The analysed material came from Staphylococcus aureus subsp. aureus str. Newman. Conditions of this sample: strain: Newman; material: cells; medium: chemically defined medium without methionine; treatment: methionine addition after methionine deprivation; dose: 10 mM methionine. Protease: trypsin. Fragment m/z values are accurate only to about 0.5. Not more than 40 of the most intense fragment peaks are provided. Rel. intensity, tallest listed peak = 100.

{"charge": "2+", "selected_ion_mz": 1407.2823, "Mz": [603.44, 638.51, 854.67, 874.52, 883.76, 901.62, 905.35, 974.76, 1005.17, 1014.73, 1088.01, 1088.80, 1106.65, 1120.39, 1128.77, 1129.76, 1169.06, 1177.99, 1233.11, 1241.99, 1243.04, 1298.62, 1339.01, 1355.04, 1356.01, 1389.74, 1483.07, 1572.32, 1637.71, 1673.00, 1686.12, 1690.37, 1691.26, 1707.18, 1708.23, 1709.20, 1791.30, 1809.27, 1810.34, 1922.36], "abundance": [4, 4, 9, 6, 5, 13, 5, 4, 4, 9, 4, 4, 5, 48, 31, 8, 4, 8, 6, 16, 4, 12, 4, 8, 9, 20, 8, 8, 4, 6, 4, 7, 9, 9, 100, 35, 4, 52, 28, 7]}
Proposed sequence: MSIQDTESITPQQLINIR[Label:13C(6)15N(4)]PVIASIK[Label:13C(6)15N(2)] (confidence 0.99)
PTMs: a heavy SILAC label on R18 and a heavy SILAC label on K25 | Molecular formula: C110[13C]12H211N27[15N]6O39S | Precursor mass error: +0.5 ppm | Explained intensity: 80% | Cleavages seen: 13 of 24 | Source protein: DNA-directed RNA polymerase subunit beta (rpoB, A6QEJ4) | Location: 434-458 | Taxon: Staphylococcus aureus | Precursor neutral mass: 2812.550 Da | Order taken from the database: M1-S2, I3-Q4, T6-E7, P11-Q12, R18-P19, V20-K25
Fragment ions: {"638.51": "y_6", "854.67": "y_15(2+)", "874.52": "b_8-H2O", "883.76": "y_8-H2O", "901.62": "y_8", "905.35": "y_16(2+)", "1005.17": "y_18(2+)", "1014.73": "y_9", "1106.65": "b_10", "1120.39": "y_20(2+)", "1128.77": "y_10", "1129.76": "y_10+i", "1177.99": "y_21(2+)", "1241.99": "y_11 or y_22(2+)", "1298.62": "y_23(2+)", "1355.04": "y_12", "1483.07": "y_13", "1686.12": "b_15", "1708.23": "y_15", "1709.20": "y_15+i", "1791.30": "y_16-H2O", "1809.27": "y_16", "1810.34": "y_16+i", "1922.36": "y_17"}